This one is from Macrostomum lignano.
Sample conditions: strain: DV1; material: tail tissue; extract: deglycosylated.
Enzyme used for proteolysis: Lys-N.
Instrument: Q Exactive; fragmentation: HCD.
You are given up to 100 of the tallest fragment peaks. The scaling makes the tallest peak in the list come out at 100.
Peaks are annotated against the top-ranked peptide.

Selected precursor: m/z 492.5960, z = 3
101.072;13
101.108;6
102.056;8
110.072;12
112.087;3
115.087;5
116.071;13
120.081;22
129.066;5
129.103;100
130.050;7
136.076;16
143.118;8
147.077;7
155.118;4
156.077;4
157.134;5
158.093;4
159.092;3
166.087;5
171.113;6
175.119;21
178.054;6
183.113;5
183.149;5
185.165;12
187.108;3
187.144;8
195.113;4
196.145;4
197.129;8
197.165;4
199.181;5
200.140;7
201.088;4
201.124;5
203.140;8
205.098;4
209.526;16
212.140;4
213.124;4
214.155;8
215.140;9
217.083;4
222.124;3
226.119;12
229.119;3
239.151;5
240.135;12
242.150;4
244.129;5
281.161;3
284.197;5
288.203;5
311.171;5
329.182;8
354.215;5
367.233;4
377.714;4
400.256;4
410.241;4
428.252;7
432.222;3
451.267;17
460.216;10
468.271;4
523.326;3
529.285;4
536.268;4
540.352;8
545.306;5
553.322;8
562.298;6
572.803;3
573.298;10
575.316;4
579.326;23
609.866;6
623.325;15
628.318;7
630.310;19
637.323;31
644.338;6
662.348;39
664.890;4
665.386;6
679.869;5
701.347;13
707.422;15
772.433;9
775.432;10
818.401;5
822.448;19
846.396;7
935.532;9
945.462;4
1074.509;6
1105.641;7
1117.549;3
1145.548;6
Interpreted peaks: y(2) 203.140; y(5) 575.316; y(6) 662.348; y(7) 775.432; b(2) 200.140; b(3) 329.182; b(4) 428.252; b(6) 630.310; b(7) 701.347; b(10)²⁺ 529.285; b(11)²⁺ 572.803; b(12)²⁺ 637.323; y(6)-H2O 644.338; b(2)-NH3 183.113; b(3)-H2O 311.171; b(4)-H2O 410.241; b(12)-H2O²⁺ 628.318; a(1) 101.108; a(4) 400.256; int SRSE 460.216; immonium E 102.056; immonium R-NH3 112.087
Top hit: KAEVSDALSRSELA [99%]
Calculated monoisotopic mass: 1474.7627 Da
Share of listed intensity explained: 24%
Backbone bonds with an ion: 10 of 13
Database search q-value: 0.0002
Measured neutral mass: 1474.766 Da